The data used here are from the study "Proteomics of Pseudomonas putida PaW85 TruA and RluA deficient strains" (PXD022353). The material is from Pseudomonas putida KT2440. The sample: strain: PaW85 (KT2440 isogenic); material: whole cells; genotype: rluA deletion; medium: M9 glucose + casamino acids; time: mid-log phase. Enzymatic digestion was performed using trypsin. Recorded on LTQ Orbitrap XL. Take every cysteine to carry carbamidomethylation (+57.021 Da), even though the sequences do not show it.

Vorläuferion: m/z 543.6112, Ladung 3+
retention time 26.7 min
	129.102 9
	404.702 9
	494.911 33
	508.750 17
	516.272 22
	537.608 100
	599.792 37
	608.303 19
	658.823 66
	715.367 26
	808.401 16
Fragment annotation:
mz,ion
808.401,y6
404.702,y6++
508.750,y8++ +AH
608.303,y10++ +QA
658.823,y11++ +T
715.367,y12++ +L
129.102,y1-H2O
599.792,y10-NH3++
537.608,prec-H2O+++
Proposed peptide: QALTQAAHHCAHRK
Match confidence: 0.90
Elemental formula: C67H109N27O19S | Calculated mass: 1627.8114 Da | Precursor mass error: +0.2 ppm | Explained intensity: 85% | Cleavages seen: 5 of 13 | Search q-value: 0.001 | Measured neutral mass: 1627.812 Da